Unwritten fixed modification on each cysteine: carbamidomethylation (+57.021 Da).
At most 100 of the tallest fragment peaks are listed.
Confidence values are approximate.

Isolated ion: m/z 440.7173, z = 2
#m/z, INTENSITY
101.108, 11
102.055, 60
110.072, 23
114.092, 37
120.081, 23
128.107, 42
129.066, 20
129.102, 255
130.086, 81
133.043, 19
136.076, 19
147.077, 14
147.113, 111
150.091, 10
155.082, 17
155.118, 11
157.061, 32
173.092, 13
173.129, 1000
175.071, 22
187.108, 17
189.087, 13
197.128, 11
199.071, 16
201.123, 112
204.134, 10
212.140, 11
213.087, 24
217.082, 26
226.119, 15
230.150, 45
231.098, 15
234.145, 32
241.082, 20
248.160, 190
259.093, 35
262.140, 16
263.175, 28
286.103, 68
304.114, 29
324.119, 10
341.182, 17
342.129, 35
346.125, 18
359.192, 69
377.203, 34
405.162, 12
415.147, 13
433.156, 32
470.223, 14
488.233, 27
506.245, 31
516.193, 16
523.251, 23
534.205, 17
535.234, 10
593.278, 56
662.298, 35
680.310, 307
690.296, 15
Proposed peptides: {"SLSSEETK": 0.99}
Modified residues: none; Elemental formula: C35H61N9O17; Theoretical neutral mass: 879.4185 Da; Backbone bonds with an ion: 6 of 7
Fragment annotation: 101.108 [imm(K)], 102.055 [imm(E)], 129.102 [y1-18], 130.086 [y1-17], 147.077 [int SS-28], 147.113 [y1], 157.061 [int SS-18], 173.129 [a2], 175.071 [int SS], 189.087 [int SE-28], 199.071 [int SE-18], 201.123 [b2], 213.087 [int ET-18], 217.082 [int SE], 230.150 [y2-18], 231.098 [int ET], 241.082 [int EE-18], 248.160 [y2], 259.093 [int EE], 286.103 [int SSE-18], 304.114 [int SSE], 346.125 [int SEE], 359.192 [y3-18], 377.203 [y3], 433.156 [int SSEE], 488.233 [y4-18], 506.245 [y4], 593.278 [y5], 662.298 [y6-18], 680.310 [y6]

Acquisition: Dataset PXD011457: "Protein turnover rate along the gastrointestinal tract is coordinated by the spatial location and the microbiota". The sample originates from Mus musculus. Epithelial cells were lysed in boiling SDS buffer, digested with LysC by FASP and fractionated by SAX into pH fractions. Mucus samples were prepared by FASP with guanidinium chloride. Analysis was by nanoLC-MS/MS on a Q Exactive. Recorded for this sample: treatment: germ-free. How were the ions fragmented? By HCD.